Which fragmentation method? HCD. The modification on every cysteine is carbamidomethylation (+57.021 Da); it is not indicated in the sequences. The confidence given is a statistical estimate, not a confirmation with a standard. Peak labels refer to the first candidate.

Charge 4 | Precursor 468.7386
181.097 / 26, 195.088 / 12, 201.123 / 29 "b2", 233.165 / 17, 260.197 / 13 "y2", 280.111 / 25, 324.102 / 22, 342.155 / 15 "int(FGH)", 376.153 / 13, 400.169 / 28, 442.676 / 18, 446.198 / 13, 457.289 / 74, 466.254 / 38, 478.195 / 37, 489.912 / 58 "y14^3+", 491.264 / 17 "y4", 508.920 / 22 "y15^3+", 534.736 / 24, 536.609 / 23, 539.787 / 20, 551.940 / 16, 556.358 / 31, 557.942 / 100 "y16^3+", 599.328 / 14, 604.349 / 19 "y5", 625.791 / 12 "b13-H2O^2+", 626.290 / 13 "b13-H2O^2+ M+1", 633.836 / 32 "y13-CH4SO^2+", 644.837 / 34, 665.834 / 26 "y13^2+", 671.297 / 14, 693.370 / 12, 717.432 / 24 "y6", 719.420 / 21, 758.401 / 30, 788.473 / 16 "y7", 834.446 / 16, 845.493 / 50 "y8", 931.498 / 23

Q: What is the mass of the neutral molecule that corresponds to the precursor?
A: 1870.925 Da, which is the difference m/z − 1.00728 multiplied by 4.

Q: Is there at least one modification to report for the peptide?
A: Yes, it is modified: oxidation on M7.

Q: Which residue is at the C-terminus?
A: That is lysine (K).

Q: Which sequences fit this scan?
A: SIFGHSM[Oxidation]GGHGALICALK (99%)

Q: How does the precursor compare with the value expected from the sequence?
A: Compared with the calculated m/z (468.7368), the error amounts to +3.8 ppm.

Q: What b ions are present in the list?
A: b2.

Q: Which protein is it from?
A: S-formylglutathione hydrolase (ESD, P10768), residues 144 to 161.

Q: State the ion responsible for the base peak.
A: That peak, m/z 557.942, is y16^3+: the last 16 residues (FGHSMGGHGALICALK), charge 3+.